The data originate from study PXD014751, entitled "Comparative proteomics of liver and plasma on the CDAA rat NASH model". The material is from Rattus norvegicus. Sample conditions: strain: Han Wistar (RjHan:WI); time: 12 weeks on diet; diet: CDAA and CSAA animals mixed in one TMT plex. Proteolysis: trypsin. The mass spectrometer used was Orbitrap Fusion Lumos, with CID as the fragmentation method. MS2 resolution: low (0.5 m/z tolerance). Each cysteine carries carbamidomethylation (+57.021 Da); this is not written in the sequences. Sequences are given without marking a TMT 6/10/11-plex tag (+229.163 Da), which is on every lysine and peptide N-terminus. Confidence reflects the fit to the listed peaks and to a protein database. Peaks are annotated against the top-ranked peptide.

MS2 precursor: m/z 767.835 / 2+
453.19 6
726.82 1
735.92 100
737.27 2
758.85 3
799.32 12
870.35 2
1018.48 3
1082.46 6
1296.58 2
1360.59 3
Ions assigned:
453.19 y3
758.85 precursor-H2O++
799.32 b5
870.35 b6
1082.46 b8
1360.59 b10
Peptide matches:
#1 YSM[+15.9949]GDAPDYDR [0.90]
Modified residues: oxidation on M3
Elemental formula: C62[13C]4H96N15[15N]O24S
Theoretical neutral mass: 1533.6609 Da
Bond coverage: 4 of 10
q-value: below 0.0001
Measured neutral mass: 1533.655 Da
Stretches of unproven order: Y1-D5, P7-D8, Y9-D10